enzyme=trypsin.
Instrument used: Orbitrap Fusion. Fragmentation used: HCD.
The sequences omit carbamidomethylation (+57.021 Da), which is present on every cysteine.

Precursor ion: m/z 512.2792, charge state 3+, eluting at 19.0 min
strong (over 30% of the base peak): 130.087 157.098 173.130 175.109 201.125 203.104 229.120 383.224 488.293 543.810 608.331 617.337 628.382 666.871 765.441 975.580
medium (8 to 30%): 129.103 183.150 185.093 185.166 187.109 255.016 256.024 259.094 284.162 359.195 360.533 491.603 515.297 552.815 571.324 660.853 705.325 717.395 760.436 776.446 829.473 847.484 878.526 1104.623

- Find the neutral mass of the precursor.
  Computed: 1533.816 Da. Method: (m/z − 1.00728) × 3.

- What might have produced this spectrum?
  TTVEEPIHIRPDK
Confidence: confident, 99%

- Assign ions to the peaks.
  y1-H2O 129.103 | y1-NH3 130.087 | TV-CO internal 173.130 | a2 175.109 | b2-H2O 185.093 | TV internal 201.125 | b2 203.104 | VE internal 229.120 | EE internal 259.094 | b3-H2O 284.162 | y3 359.195 | y6++ 383.224 | y8++ 488.293 | y4 515.297 | y9-H2O++ 543.810 | y9++ 552.815 | y10-H2O++ 608.331 | y10++ 617.337 | y5 628.382 | y11++ 666.871 | y12++ 717.395 | y6 765.441 | y7 878.526 | y8 975.580 | y9 1104.623

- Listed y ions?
  y3, y4, y5, y6, y7, y8, y9, y10, y11 and y12.